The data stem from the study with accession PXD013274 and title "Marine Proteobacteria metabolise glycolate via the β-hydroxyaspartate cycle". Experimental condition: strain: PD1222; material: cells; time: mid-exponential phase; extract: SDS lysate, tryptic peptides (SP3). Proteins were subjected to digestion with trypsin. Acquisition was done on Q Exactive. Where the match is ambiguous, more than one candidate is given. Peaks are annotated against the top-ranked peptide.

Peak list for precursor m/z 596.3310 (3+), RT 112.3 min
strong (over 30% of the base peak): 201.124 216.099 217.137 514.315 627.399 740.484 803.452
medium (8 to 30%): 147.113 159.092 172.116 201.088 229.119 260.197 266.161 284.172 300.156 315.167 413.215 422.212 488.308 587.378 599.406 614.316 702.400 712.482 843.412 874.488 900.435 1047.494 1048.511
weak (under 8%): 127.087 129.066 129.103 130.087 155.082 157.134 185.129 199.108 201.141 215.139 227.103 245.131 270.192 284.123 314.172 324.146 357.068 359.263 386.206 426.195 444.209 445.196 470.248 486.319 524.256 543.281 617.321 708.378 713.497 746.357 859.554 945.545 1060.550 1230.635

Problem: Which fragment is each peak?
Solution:
147.113  y1
284.172  y2
470.248  y3
617.321  y4
746.357  y5
843.412  y6
422.212  y6²⁺
900.435  y7
1047.494  y8
524.256  y8²⁺
270.192  b2
514.315  b4
627.399  b5
740.484  b6
129.103  y1-H2O
130.087  y1-NH3
266.161  y2-H2O
127.087  b2-NH3²⁺
486.319  a4
599.406  a5
712.482  a6
284.123  internal GPE
159.092  immonium W

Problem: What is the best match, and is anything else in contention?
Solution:
1) RIPFILFGPEFWHK	99%
Probable second peptide in the scan: DITNVALDAATDVEVLK/3 at m/z 596.32, with b2 229.119, y2 260.197, y3 359.263, b4 444.209, y4 488.308, b5 543.281, y5 587.378, b6 614.316, y6 702.400, y7 803.452, y8 874.488, y10 1060.550